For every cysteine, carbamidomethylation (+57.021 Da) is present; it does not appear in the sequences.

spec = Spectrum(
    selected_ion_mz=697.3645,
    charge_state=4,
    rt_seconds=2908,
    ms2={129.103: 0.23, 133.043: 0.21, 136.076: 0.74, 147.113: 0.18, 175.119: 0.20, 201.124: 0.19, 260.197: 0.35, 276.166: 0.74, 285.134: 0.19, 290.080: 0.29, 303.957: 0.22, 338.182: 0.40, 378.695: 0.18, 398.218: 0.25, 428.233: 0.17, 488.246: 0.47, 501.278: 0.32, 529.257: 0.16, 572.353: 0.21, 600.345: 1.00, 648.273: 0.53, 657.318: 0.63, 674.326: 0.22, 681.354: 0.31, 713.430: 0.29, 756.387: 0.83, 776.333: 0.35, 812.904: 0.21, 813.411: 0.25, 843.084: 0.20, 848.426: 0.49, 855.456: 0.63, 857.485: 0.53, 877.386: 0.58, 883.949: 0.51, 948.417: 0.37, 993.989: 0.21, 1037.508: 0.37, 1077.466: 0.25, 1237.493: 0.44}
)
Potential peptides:
- RGSVTVLSGYAADEITHCIRPQDIK (high)
Calculated mass: 2785.4181 Da; Precursor mass error: +3.9 ppm; Bonds covered: 10 of 24; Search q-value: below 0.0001; Protein match: RNA demethylase ALKBH5 (ALKBH5, Q6P6C2); Protein positions: 250-274
Ions assigned:
ion	m/z
b6+	600.345
imm(Y)	136.076
b9+	857.485
y15++	883.949
y14++	848.426
y18++	1037.508
y2+	260.197
b5+	501.278
b7+	713.430
y13++ iso1	813.411
y1-H2O+	129.103
imm(C(cam))	133.043
y13++	812.904
a6+	572.353
y17++	993.989
b23+++	843.084
y1+	147.113
Probably mixed in: HFIMQVVCEATQCPDTR (3+), giving y1+ 175.119, y2+ 276.166, b2+ 285.134, b3+ 398.218, y4+ 488.246, b4+ 529.257, y5+ 648.273, b5+ 657.318, b6+ 756.387, y6+ 776.333, b7+ 855.456, y7+ 877.386, y8+ 948.417, y9+ 1077.466, y10+ 1237.493

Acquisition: organism=Homo sapiens. Sample conditions: strain: RD cell line; EV-A71 strain H; material: cells; medium: DMEM with 2% FBS; treatment: EV-A71 infection + vehicle (PBS); dose: MOI 0.01; time: 24 h. The proteins underwent trypsin digestion. Which instrument and fragmentation? Q Exactive HF and HCD.